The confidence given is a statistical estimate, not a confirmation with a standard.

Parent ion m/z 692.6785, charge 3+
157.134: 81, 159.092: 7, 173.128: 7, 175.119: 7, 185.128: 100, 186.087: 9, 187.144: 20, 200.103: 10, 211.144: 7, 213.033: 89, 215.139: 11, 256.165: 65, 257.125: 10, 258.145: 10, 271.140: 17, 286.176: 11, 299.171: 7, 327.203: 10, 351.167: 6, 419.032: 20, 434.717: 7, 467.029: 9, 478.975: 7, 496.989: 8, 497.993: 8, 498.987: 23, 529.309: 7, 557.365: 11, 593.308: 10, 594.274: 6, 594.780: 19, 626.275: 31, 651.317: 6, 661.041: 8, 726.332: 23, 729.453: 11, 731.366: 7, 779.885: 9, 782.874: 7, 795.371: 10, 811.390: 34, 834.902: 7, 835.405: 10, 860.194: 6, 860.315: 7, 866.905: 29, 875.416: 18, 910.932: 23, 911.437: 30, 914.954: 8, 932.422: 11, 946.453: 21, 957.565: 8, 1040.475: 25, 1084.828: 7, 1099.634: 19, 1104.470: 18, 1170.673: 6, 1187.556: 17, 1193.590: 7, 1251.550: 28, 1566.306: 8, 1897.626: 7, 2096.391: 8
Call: ALAAQGLSIFGDHSDVM(+15.99)ATR
Posterior probability: 99%
Modified residues: oxidation on M17
Monoisotopic mass: 2075.0106 Da
Intensity explained: 61%
Bonds covered: 12 of 19
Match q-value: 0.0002
Measured neutral mass: 2075.014 Da
Marked peaks:
157.134: 81 "a2", 159.092: 7 "unknown", 173.128: 7 "unknown", 175.119: 7 "y1", 185.128: 100 "b2", 186.087: 9 "internal QG", 187.144: 20 "unknown", 200.103: 10 "internal AQ", 211.144: 7 "unknown", 213.033: 89 "unknown", 215.139: 11 "unknown", 256.165: 65 "b3", 257.125: 10 "internal AQG", 258.145: 10 "internal GLS", 271.140: 17 "internal AAQ", 286.176: 11 "unknown", 299.171: 7 "internal QGL", 327.203: 10 "b4", 351.167: 6 "unknown", 419.032: 20 "unknown", 434.717: 7 "unknown", 467.029: 9 "unknown", 478.975: 7 "unknown", 496.989: 8 "unknown", 497.993: 8 "unknown", 498.987: 23 "unknown", 529.309: 7 "y5-CH4SO", 557.365: 11 "unknown", 593.308: 10 "y5", 594.274: 6 "y11-CH4SO++", 594.780: 19 "unknown", 626.275: 31 "y11++", 651.317: 6 "unknown", 661.041: 8 "unknown", 726.332: 23 "y13++", 729.453: 11 "unknown", 731.366: 7 "y7-CH4SO", 779.885: 9 "unknown", 782.874: 7 "y14++", 795.371: 10 "y7", 811.390: 34 "y15++", 834.902: 7 "unknown", 835.405: 10 "unknown", 860.194: 6 "unknown", 860.315: 7 "unknown", 866.905: 29 "y16-NH3++", 875.416: 18 "y16++", 910.932: 23 "y17++", 911.437: 30 "y17++ M+1", 914.954: 8 "unknown", 932.422: 11 "y8", 946.453: 21 "y18++", 957.565: 8 "unknown", 1040.475: 25 "y10-CH4SO", 1084.828: 7 "unknown", 1099.634: 19 "unknown", 1104.470: 18 "y10", 1170.673: 6 "unknown", 1187.556: 17 "unknown", 1193.590: 7 "unknown", 1251.550: 28 "y11", 1566.306: 8 "unknown", 1897.626: 7 "unknown", 2096.391: 8 "unknown"

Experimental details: The sample comes from Candidatus Thiodictyon syntrophicum str. Cad16. Experimental condition: strain: Cad16T; genome: GCA_002813775.1; material: cells from in situ dialysis bag culture; medium: autotrophic Pfennig's medium II; setting: Lake Cadagno chemocline, in situ. Enzyme used for proteolysis: trypsin. Note that the data were acquired on Q Exactive with HCD fragmentation.